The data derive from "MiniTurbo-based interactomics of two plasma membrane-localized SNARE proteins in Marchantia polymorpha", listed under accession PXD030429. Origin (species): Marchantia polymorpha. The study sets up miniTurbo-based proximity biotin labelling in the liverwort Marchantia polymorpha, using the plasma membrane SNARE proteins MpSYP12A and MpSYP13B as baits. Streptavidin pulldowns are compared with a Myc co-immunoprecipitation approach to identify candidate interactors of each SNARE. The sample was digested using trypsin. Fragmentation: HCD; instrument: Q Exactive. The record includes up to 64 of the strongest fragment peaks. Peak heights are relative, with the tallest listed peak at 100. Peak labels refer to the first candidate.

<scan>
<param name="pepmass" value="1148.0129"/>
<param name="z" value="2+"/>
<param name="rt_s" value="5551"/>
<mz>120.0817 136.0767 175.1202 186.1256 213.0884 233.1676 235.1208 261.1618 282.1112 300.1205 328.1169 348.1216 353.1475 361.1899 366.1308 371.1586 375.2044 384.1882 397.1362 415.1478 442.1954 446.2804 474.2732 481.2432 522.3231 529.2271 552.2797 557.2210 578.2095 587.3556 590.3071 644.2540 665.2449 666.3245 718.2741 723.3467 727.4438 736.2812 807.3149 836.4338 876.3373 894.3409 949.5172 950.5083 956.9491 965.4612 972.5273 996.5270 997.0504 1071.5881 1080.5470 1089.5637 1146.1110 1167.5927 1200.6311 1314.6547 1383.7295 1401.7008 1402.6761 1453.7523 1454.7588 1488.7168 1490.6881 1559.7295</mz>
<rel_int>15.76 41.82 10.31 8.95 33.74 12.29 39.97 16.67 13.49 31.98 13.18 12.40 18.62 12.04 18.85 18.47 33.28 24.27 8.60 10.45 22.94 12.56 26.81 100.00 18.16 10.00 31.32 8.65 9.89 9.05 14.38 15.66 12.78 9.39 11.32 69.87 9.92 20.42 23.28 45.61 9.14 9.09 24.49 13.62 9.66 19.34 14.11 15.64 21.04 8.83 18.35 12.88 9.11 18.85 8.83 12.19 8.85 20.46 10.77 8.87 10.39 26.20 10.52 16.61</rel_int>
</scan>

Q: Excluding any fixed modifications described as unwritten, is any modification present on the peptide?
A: None.

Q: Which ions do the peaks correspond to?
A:
m/z 120.0817: F immonium
m/z 136.0767: Y immonium
m/z 213.0884: int DP
m/z 235.1208: int PH
m/z 282.1112: int SDP-H2O
m/z 300.1205: int SDP
m/z 328.1169: int DPD
m/z 348.1216: b3-H2O
m/z 366.1308: b3
m/z 371.1586: int PDSA
m/z 384.1882: y3
m/z 415.1478: int SDPD
m/z 442.1954: int PDSAA
m/z 481.2432: y4
m/z 529.2271: int PDSAAS
m/z 552.2797: y5
m/z 578.2095: b5
m/z 665.2449: b6
m/z 666.3245: y6
m/z 718.2741: b7-H2O
m/z 723.3467: y7
m/z 736.2812: b7
m/z 807.3149: b8
m/z 836.4338: y8
m/z 876.3373: b9-H2O
m/z 894.3409: b9
m/z 949.5172: y9
m/z 956.9491: y19-NH3^2+
m/z 965.4612: y19^2+
m/z 1080.5470: y10
m/z 1167.5927: y11
m/z 1314.6547: y12
m/z 1401.7008: y13
m/z 1488.7168: y14
m/z 1559.7295: y15

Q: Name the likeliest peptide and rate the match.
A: YSDPDSAASSFSMLLGNAPHLD
ID confidence: 0.99

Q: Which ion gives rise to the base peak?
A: m/z 481.2432 represents y4, namely the last 4 residues (PHLD), charge 1+.

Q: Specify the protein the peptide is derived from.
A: PPIase cyclophilin-type domain-containing protein (AXG93_1217s1560, A0A176VSX5), residues 132 to 153 (not unique: other genes encoding it, 1).